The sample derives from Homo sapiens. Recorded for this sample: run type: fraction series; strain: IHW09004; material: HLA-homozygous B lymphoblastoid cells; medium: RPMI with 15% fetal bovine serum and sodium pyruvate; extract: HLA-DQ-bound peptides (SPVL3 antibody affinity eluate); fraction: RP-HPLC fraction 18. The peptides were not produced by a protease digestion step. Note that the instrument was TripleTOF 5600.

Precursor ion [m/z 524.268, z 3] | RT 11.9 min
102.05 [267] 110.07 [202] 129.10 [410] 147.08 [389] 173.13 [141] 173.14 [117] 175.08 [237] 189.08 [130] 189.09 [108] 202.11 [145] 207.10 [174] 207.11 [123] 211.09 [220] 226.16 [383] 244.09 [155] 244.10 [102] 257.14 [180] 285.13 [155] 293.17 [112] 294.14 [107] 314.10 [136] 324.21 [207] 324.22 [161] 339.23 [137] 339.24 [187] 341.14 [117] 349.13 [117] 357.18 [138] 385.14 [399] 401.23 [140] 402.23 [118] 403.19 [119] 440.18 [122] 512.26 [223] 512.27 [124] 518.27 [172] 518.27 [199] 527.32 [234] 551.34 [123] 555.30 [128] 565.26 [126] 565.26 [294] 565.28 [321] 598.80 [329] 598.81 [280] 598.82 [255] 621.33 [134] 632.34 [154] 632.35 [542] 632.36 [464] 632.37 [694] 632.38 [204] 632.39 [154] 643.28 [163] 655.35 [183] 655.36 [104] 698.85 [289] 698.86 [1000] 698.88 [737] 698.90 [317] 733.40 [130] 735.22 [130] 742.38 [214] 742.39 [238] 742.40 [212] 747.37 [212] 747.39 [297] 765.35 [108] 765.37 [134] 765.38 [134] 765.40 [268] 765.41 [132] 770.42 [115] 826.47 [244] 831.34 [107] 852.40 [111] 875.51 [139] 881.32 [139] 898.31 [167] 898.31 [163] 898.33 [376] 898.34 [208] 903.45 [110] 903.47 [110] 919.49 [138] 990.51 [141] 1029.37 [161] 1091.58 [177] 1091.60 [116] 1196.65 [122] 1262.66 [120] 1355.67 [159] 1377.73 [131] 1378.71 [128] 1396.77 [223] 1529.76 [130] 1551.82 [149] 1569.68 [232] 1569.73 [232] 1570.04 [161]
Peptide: SSSISSFKDPKISTS - confident, 99%
Modifications: none | Matched intensity: 26% | Bond coverage: 11 of 14
Peak annotations:
698.86,y_13^2
632.36,y_6
147.08,a_2
747.39,y_7
598.81,y_11^2
742.39,y_14^2
175.08,b_2
1396.77,y_13
518.27,y_5-NH3
339.24,internal PKI
655.35,y_12^2
1091.58,y_10-H2O
207.10,y_2
518.27,parent-H2O^3
244.09,b_3-H2O
875.51,y_8
357.18,b_4-H2O
733.40,b_14^2
189.08,y_2-H2O
1378.71,y_13-H2O
555.30,y_10^2
1196.65,y_11
294.14,y_3